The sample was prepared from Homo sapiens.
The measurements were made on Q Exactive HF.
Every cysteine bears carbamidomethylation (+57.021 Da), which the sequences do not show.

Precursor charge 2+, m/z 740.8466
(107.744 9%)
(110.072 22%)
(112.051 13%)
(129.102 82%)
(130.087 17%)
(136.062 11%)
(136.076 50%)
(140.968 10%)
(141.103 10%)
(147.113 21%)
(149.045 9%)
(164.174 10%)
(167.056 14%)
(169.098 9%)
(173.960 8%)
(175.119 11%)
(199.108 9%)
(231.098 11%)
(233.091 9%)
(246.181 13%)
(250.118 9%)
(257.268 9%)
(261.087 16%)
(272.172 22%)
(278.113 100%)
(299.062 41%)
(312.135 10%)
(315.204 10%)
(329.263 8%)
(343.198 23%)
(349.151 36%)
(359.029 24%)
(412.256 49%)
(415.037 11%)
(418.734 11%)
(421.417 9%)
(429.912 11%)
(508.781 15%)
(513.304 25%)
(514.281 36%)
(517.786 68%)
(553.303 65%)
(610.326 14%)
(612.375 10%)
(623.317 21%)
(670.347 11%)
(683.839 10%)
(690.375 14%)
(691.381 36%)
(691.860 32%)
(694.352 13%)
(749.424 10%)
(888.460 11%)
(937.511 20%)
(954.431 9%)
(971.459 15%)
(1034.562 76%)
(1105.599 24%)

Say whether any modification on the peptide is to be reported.
Yes, namely phosphorylation on S11.

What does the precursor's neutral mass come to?
Taking the proton mass 1.00728 off the m/z and then multiplying by 2 gives 1479.679 Da.

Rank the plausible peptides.
YNAPTSHVTPS(ph)VK
Certainty: almost certain, 98%

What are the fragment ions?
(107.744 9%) n/a
(110.072 22%) H immonium
(112.051 13%) n/a
(129.102 82%) y1-H2O
(130.087 17%) y1-NH3
(136.062 11%) n/a
(136.076 50%) Y immonium
(140.968 10%) n/a
(141.103 10%) AP-CO internal
(147.113 21%) y1
(149.045 9%) n/a
(164.174 10%) n/a
(167.056 14%) n/a
(169.098 9%) AP internal
(173.960 8%) n/a
(175.119 11%) n/a
(199.108 9%) PT internal
(231.098 11%) n/a
(233.091 9%) n/a
(246.181 13%) y2
(250.118 9%) a2
(257.268 9%) n/a
(261.087 16%) b2-NH3
(272.172 22%) n/a
(278.113 100%) b2
(299.062 41%) n/a
(312.135 10%) n/a
(315.204 10%) y3-H3PO4
(329.263 8%) n/a
(343.198 23%) n/a
(349.151 36%) b3
(359.029 24%) n/a
(412.256 49%) y4-H3PO4
(415.037 11%) n/a
(418.734 11%) y8-H3PO4++
(421.417 9%) n/a
(429.912 11%) n/a
(508.781 15%) n/a
(513.304 25%) y5-H3PO4
(514.281 36%) n/a
(517.786 68%) y10-H3PO4++
(553.303 65%) y11-H3PO4++
(610.326 14%) y12-H3PO4++
(612.375 10%) y6-H3PO4
(623.317 21%) PTSHVT internal
(670.347 11%) n/a
(683.839 10%) n/a
(690.375 14%) n/a
(691.381 36%) n/a
(691.860 32%) precursor-H3PO4++
(694.352 13%) n/a
(749.424 10%) y7-H3PO4
(888.460 11%) n/a
(937.511 20%) y9-H3PO4
(954.431 9%) b9-NH3
(971.459 15%) b9
(1034.562 76%) y10-H3PO4
(1105.599 24%) y11-H3PO4

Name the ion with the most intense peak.
The ion observed at m/z 278.113 is b2. It represents the first 2 residues (YN), charge 1+.